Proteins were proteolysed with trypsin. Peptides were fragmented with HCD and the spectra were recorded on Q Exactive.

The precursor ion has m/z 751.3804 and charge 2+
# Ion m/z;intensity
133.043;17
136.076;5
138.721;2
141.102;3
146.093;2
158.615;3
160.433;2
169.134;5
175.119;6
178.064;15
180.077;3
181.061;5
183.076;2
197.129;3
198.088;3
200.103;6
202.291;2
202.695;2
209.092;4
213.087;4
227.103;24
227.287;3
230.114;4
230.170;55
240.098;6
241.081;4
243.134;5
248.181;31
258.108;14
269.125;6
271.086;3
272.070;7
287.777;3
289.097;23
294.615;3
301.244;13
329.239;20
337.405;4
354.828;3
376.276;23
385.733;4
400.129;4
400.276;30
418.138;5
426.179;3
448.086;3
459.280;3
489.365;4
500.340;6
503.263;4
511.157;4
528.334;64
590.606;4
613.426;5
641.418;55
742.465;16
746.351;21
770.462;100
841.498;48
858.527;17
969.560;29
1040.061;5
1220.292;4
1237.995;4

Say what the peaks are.
b1+ = 329.239 | b2+ = 400.276 | b3+ = 528.334 | b4+ = 641.418 | b5+ = 770.462 | b6+ = 841.498 | b7+ = 969.560 | y2-H2O+ = 227.103 | a1+ = 301.244 | a3+ = 500.340 | a4+ = 613.426 | a5+ = 742.465 | AQ internal = 200.103 | QE-CO internal = 230.114 | QE-H2O internal = 240.098 | LE internal = 243.134 | QE internal = 258.108 | QC(+57.02) internal = 289.097 | C(+57.02)QE-H2O internal = 400.129 | C(+57.02)QE internal = 418.138 | immonium C(cam) = 133.043 | tag ion = 230.170

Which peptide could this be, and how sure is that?
* (+229.16)-VAQLEAQC(+57.02)QEP (secure, 99%)

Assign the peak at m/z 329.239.
The ion b1+ gives the peak at m/z 329.239; it corresponds to the first residue (V), charge 1+.

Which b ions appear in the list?
b1, b2, b3, b4, b5, b6 and b7.

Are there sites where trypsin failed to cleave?
None were missed.

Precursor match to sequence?
That is an error of +1.1 ppm, since the calculated m/z is 751.3795.